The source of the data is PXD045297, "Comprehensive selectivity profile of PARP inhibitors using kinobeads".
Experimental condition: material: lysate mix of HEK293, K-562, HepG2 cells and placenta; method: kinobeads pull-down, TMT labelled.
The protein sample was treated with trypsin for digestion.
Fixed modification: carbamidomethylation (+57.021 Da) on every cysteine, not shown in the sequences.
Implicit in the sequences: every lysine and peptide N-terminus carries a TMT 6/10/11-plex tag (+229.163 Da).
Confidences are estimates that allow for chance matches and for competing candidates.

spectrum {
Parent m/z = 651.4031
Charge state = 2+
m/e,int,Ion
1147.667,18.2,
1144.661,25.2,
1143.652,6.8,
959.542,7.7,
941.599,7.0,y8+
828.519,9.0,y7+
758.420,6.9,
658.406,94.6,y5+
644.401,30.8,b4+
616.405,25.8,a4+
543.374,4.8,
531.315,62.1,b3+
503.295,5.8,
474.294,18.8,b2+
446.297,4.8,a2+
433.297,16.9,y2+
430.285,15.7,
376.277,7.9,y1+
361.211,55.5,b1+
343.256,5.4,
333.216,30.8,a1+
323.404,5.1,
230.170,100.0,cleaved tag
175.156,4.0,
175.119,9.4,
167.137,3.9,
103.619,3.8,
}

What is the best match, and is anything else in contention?
MIGLPGAGK
Estimated confidence: high